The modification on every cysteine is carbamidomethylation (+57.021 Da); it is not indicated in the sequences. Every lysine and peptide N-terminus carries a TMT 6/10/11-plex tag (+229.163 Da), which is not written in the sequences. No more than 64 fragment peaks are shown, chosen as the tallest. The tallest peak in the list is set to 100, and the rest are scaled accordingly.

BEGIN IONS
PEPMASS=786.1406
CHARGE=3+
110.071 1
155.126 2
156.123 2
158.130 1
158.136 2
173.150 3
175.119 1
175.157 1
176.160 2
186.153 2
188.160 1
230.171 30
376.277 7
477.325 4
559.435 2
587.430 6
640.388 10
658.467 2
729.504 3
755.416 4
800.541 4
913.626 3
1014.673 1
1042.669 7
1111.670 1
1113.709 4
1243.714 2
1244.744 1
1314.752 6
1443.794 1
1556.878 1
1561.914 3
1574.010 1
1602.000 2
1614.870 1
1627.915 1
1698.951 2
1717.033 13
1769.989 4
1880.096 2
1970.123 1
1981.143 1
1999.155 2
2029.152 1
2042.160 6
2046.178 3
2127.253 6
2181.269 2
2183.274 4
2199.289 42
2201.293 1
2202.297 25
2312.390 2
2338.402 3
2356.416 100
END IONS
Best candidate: KAAALEAMKDYTK (0.99)
Chemical formula: C95[13C]16H186N20[15N]4O28S | Calculated monoisotopic mass: 2355.4007 Da | Mass error: -0.3 ppm | Matched intensity: 65% | Cleavages seen: 12 of 12 | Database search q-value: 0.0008 | From protein: Stress-induced-phosphoprotein 1 (STIP1, P31948) | Position in protein: 434-446 | Measured neutral mass: 2355.400 Da | Residues whose order the peaks leave open: none
Ion assignments: {"y1 +K": 376.277, "y2 +T": 477.325, "y3 +Y": 640.388, "y4 +D": 755.416, "y6 +MK": 1243.714, "y7 +A": 1314.752, "y8 +E": 1443.794, "y9 +L": 1556.878, "y10 +A": 1627.915, "y11 +A": 1698.951, "y12 +A": 1769.989, "b1 +K": 587.430, "b2 +A": 658.467, "b3 +A": 729.504, "b4 +A": 800.541, "b5 +L": 913.626, "b6 +E": 1042.669, "b7 +A": 1113.709, "b8 +M": 1244.744, "b9 +K": 1602.000, "b10 +D": 1717.033, "b11 +Y": 1880.096, "b12 +T": 1981.143, "a1": 559.435, "a6": 1014.673, "a9": 1574.010, "precursor": 2356.416, "tag ion": 230.171}

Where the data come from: The specimen is from Homo sapiens. The sample: strain: iPSC line with NKX2-1 GFP and SFTPC tdTomato reporters; material: iPSC-derived alveolar epithelial type 2 cells; genotype: doxycycline-inducible KRAS G12D in AAVS1; extract: whole proteome; tmt mix: doxycycline vs vehicle. The digesting enzyme was trypsin. Data were collected on Q Exactive HF-X. Fragments with a clear isotope pattern were recalculated as singly charged ions.